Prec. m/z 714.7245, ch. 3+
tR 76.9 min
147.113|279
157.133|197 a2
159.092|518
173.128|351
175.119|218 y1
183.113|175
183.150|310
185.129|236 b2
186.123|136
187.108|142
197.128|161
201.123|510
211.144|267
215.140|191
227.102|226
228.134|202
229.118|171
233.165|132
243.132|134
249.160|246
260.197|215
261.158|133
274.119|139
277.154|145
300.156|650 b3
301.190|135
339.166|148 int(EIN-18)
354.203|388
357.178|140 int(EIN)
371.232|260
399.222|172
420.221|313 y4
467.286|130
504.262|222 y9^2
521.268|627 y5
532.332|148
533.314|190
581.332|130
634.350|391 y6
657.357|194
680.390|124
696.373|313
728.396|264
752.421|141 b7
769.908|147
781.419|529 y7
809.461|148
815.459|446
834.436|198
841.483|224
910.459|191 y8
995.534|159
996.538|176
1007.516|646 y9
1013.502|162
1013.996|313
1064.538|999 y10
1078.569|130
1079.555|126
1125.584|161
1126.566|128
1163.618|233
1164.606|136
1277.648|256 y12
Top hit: IADIPIEINVGPEFLTGSTR
Confidence: 0.90
Mods: none
Formula: C96H156N24O31
Theoretical neutral mass: 2141.1368 Da
Precursor mass error: +6.9 ppm
Bond coverage: 12 of 19
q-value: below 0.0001
From protein: N-acetylmuramic acid 6-phosphate etherase (murQ, A0A1H4Q8E9)
Neutral mass: 2141.152 Da
Residues whose order the peaks leave open: I1-A2, I4-E7, N9-V10, G17-T19

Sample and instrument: Sample origin: Maribacter sp. MAR_2009_72. The sample: strain: MAR_2009_72 (DSM 29384); material: cells; medium: HaHa_100V with 0.3 g/L casamino acids; treatment: galactose; dose: 2 g/L; time: harvest at OD600 0.25. Proteolysis was carried out with trypsin. Recorded with HCD fragmentation (instrument: Q Exactive HF).